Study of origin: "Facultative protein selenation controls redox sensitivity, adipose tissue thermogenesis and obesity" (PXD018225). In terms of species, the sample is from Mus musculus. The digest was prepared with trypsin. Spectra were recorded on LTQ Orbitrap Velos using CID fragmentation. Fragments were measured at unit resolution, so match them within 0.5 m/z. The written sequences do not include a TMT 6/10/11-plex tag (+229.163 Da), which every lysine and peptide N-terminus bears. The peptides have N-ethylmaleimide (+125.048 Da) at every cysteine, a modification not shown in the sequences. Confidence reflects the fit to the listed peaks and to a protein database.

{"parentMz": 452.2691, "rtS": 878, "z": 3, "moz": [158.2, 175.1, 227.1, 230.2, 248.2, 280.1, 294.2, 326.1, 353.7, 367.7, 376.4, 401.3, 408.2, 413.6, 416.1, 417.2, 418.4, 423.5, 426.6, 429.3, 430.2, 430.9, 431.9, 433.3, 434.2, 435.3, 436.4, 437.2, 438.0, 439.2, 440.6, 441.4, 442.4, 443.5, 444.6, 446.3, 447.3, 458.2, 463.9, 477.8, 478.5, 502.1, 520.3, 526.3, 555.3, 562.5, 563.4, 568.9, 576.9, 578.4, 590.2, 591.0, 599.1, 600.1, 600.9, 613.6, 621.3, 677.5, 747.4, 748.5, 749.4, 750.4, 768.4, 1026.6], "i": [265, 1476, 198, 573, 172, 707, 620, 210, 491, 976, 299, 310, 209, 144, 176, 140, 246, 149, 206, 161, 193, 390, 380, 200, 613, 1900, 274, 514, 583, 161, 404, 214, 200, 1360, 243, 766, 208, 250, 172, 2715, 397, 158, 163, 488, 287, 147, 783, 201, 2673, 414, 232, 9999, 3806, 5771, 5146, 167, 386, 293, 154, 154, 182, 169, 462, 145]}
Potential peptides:
#1 KFYGPER | 99%
Mods: only the fixed ones | Theoretical neutral mass: 1353.7811 Da | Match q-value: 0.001 | Source protein: Peroxiredoxin-like 2A (Prxl2a, Q9CYH2)
Labelled peaks: 158.2 y1-NH3 | 175.1 y1 | 294.2 b1++ | 367.7 b2++ | 401.3 y3 | 458.2 y4 | 477.8 b4++ | 526.3 b5++ | 591.0 b6++ | 621.3 y5 | 768.4 y6